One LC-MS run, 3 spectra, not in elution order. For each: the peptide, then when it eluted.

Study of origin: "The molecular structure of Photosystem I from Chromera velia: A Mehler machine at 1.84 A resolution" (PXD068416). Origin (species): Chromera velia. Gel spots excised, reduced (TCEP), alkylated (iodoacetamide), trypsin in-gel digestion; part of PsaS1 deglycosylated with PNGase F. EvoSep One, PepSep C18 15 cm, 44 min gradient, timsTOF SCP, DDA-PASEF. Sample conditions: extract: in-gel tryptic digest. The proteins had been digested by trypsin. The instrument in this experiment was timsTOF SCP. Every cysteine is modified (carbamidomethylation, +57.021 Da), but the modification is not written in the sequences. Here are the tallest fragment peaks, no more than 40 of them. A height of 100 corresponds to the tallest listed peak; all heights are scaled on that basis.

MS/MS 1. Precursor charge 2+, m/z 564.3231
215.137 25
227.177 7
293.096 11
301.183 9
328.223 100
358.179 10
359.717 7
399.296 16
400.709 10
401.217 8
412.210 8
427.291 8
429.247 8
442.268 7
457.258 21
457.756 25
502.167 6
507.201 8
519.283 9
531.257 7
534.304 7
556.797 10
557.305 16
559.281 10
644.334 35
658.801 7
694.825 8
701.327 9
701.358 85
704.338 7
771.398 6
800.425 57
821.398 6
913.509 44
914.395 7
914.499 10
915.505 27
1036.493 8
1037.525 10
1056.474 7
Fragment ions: 301.183 y3 +GPK, 429.247 y4 +Q, 557.305 y5 +Q, 644.334 y6 +S, 701.358 y7 +G, 800.425 y8 +V, 400.709 y8^2+, 913.509 y9 +L, 457.258 y9^2+, 215.137 b2 +TI, 328.223 b3 +L, 427.291 b4 +V, 399.296 a4, 227.177 int. IL
Potential peptides: {"TILVGSQQGPK": "confident"}
RT: 11.0 min

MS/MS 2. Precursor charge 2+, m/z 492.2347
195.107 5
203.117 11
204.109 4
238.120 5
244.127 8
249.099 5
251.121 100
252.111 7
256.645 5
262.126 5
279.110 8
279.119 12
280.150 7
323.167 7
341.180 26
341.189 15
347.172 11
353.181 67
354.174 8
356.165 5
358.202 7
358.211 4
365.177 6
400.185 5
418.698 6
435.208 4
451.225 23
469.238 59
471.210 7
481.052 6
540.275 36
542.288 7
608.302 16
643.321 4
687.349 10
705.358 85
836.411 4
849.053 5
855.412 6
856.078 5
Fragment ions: 365.177 y3 +QAF, 608.302 y5 +DK, 705.358 y6 +P, 353.181 y6^2+, 836.411 y7 +M, 418.698 y7^2+, 279.119 b2 +FM, 347.172 y3-18, 687.349 y6-18, 251.121 a2, 244.127 int. DK, 341.180 int. PDK, 469.238 int. PDKQ, 540.275 int. PDKQA
Potential peptides: {"FMPDKQAF": "probable"}
RT: 15.9 min

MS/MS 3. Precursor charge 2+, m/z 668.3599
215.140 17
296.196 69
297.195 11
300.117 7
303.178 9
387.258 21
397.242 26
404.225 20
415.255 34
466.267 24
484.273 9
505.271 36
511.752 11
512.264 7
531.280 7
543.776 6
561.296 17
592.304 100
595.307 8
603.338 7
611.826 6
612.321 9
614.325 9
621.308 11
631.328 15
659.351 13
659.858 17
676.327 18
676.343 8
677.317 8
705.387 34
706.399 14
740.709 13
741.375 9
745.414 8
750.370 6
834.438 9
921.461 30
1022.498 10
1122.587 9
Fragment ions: 303.178 y2 +QR, 404.225 y3 +T, 505.271 y4 +T, 592.304 y5 +S, 705.387 y6 +L, 834.438 y7 +E, 921.461 y8 +S, 1022.498 y9 +T, 511.752 y9^2+, 561.296 y10^2+ +V, 215.140 b2 +IT, 415.255 b4 +VT, 631.328 b6 +SE, 296.196 b3-18, 397.242 b4-18, 484.273 b5-18, 387.258 a4, 603.338 a6, 659.351 p-18^2+, 659.858 p-18^2+ iso1
Potential peptides: {"ITVTSELSTTQR": "confident"}
RT: 15.0 min